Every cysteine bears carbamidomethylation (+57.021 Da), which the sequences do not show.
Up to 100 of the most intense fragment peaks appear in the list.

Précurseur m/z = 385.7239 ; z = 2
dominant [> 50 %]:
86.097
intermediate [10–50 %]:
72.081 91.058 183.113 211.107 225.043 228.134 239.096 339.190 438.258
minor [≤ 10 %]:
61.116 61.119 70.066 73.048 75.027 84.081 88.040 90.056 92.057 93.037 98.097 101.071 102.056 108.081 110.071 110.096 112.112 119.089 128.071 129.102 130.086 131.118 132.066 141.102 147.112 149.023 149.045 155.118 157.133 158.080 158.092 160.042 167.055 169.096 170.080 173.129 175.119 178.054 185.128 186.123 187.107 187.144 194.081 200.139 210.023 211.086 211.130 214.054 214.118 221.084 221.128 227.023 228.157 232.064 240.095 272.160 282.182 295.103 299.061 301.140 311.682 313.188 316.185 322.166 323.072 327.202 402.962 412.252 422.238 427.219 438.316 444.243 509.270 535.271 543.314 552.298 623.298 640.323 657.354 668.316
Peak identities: Imm-P = 70.066 | Imm-V = 72.081 | Imm-K-NH3 = 84.081 | Imm-L/I = 86.097 | Imm-E = 102.056 | y2-H2O+ = 169.096 | internal NV-CO = 186.123 | y2+ = 187.107 | a2+ = 200.139 | b2-NH3+ = 211.107 | internal NV = 214.118 | b2+ = 228.134 | y5++ = 272.160 | b3+ = 327.202 | y4-NH3+ = 427.219 | y4+ = 444.243 | y5+ = 543.314 | y6-NH3+ = 640.323 | y6+ = 657.354
First choice: LNVEKAP (prob. 80%); something unlisted (prob. 20%)

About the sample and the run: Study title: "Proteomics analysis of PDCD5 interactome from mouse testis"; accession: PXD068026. The biological material was derived from Mus musculus. Sample details: material: testis; genotype: wild type; extract: PDCD5 immunoprecipitate. For digestion, trypsin was used. The mass spectrometer was Q Exactive Plus. Charge deconvolution was applied to those fragments whose charge was readable.